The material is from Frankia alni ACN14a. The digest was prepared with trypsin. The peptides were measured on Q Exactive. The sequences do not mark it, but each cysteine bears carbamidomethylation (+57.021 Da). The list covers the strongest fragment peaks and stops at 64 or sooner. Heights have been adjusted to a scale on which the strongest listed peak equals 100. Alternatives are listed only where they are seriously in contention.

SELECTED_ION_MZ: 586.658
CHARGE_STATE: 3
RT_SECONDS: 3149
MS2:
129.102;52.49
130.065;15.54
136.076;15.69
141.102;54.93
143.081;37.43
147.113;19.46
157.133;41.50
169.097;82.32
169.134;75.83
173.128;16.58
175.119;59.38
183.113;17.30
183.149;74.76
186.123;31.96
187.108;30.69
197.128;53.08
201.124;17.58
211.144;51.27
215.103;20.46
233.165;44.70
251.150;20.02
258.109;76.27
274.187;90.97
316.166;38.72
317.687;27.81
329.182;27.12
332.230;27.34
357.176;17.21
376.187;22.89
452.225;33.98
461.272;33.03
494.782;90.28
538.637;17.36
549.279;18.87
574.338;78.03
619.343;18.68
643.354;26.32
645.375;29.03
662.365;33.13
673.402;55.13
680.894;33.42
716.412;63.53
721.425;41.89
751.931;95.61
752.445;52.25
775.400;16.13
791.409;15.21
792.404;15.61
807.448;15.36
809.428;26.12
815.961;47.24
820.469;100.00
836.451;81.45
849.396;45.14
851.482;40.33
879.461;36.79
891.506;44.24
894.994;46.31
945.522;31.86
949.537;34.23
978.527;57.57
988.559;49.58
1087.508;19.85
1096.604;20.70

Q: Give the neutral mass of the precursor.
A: 1756.952 Da, from (m/z − 1.00728) × 3.

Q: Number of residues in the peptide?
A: 15 residues in total.

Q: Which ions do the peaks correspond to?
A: 147.11 y(1) +K, 332.23 y(3) +GK, 461.27 y(4) +E, 721.43 y(6) +FL, 836.45 y(7) +D, 949.54 y(8) +L, 1096.60 y(9) +F, 452.23 b(4), 549.28 b(5) +P, 662.37 b(6) +I, 809.43 b(7) +F, 129.10 y(1)-H2O, 792.40 b(7)-NH3

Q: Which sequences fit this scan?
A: LNHSPIFLDFLEGKK (prob. 0.99)

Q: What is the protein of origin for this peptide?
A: Radical SAM core domain-containing protein (FRAAL1435, Q0RQT0), residues 237 to 251.